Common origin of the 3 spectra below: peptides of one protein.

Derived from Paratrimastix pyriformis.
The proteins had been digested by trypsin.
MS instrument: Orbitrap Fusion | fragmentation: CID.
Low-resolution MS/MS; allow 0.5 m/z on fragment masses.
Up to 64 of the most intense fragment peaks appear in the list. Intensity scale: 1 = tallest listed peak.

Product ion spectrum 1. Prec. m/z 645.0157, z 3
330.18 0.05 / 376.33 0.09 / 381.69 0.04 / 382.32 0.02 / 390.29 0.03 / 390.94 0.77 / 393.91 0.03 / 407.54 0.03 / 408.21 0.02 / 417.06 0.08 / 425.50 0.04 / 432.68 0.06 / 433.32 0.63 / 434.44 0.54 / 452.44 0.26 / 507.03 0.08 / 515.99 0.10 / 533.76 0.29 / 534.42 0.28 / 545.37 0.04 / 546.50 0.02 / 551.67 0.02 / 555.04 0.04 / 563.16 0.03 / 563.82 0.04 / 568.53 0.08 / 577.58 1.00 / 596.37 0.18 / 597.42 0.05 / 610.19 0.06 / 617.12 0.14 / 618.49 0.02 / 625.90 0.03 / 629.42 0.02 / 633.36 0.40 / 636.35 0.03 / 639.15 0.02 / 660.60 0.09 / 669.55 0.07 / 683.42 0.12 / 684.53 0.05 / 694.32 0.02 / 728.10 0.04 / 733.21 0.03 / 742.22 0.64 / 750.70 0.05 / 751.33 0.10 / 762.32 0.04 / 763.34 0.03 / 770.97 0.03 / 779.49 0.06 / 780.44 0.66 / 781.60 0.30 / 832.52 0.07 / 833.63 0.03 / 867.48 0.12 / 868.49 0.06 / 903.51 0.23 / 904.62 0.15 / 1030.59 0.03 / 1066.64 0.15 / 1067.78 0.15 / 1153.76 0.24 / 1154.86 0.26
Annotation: 376.33 (y1), 433.32 (y2), 596.37 (y3), 683.42 (y4), 780.44 (y5), 390.94 (y5^2+), 867.48 (y6), 1030.59 (y7), 515.99 (y7^2+), 545.37 (b3), 832.52 (b5), 903.51 (b6), 452.44 (b6^2+), 1066.64 (b7), 533.76 (b7^2+), 1153.76 (b8), 577.58 (b8^2+), 625.90 (b9^2+), 669.55 (b10^2+), 779.49 (b12^2+), 507.03 (y7-H2O^2+), 617.12 (b9-H2O^2+), 660.60 (b10-H2O^2+), 742.22 (b11-H2O^2+), 751.33 (b11^2+ or y11-H2O^2+), 597.42 (y3 isotope), 684.53 (y4 isotope), 781.60 (y5 isotope), 833.63 (b5 isotope), 868.49 (y6 isotope), 904.62 (b6 isotope)
Candidates:
1) (+229.16)-IAMTWAYSPSYGK(+229.16) (0.99)

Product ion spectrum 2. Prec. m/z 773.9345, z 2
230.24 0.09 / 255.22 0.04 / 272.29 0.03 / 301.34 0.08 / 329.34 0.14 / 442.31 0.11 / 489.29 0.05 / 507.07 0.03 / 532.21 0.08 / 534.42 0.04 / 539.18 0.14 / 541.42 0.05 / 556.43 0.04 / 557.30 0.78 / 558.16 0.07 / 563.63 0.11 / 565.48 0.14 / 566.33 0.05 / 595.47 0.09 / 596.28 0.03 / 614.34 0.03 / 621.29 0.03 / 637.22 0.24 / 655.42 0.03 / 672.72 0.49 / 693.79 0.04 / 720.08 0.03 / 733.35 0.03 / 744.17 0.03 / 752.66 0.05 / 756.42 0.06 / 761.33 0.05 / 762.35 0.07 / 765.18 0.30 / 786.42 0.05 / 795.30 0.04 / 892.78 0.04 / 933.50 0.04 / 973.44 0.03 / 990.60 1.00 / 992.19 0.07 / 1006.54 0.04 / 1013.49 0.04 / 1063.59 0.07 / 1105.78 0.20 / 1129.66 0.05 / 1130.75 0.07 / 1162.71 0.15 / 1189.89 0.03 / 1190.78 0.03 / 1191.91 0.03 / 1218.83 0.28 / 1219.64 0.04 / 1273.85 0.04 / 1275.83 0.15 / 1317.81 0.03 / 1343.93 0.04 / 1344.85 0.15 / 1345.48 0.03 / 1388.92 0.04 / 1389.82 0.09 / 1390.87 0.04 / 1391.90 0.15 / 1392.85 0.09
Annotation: 272.29 (y2), 541.42 (y5), 655.42 (y6), 933.50 (y8), 990.60 (y9), 1105.78 (y10), 1218.83 (y11), 329.34 (b1), 442.31 (b2), 557.30 (b3), 614.34 (b4), 1006.54 (b7), 1063.59 (b8), 1162.71 (b9), 1275.83 (b10), 255.22 (y2-NH3), 301.34 (a1), 1344.85 (a11), 765.18 (prec-H2O^2+), 558.16 (b3 isotope), 1219.64 (y11 isotope)
Candidates:
1) (+229.16)-VLDGFMNGVLPR (0.99)

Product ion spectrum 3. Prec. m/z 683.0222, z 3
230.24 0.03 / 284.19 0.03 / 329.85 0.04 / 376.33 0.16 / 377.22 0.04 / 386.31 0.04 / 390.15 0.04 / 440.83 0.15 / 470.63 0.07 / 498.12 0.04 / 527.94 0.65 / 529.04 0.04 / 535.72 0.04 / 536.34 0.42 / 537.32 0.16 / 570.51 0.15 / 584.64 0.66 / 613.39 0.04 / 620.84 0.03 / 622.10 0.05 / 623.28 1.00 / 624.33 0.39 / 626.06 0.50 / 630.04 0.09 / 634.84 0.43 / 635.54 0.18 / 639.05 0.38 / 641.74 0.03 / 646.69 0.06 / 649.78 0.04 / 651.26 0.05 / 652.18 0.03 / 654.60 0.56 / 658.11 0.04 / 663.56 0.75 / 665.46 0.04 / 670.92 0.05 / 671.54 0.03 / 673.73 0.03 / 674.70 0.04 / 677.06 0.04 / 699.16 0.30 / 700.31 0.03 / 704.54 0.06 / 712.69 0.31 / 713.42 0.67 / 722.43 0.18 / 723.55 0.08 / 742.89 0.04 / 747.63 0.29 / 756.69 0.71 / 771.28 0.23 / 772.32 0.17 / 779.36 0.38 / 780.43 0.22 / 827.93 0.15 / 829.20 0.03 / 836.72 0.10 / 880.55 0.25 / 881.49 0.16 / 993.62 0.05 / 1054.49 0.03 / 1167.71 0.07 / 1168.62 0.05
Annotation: 376.33 (y1), 536.34 (y2), 623.28 (y3), 722.43 (y4), 779.36 (y5), 880.55 (y6), 440.83 (y6^2+), 993.62 (y7), 639.05 (y10^2+), 329.85 (b3^2+), 771.28 (b4), 386.31 (b4^2+), 1054.49 (b7), 527.94 (b7^2+), 1167.71 (b8), 584.64 (b8^2+), 634.84 (b9^2+), 663.56 (b10^2+), 712.69 (b11^2+), 756.69 (b12^2+), 836.72 (b13^2+), 630.04 (y10-H2O^2+), 626.06 (b9-H2O^2+), 747.63 (b12-H2O^2+), 377.22 (y1 isotope), 537.32 (y2 isotope), 624.33 (y3 isotope), 723.55 (y4 isotope), 780.43 (y5 isotope), 881.49 (y6 isotope), 1168.62 (b8 isotope)
Candidates:
1) (+229.16)-MHC(+57.02)LPADITGVSC(+57.02)K(+229.16) (0.99)

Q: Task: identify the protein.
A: ornithine carbamoyltransferase (PAPYR_676, M4QW99).

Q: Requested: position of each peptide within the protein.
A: VLDGFMNGVLPR (156-167), IAMTWAYSPSYGK (206-218), MHCLPADITGVSCK (342-355).

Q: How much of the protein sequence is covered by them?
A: Sequence coverage: 39/412 residues, 9%.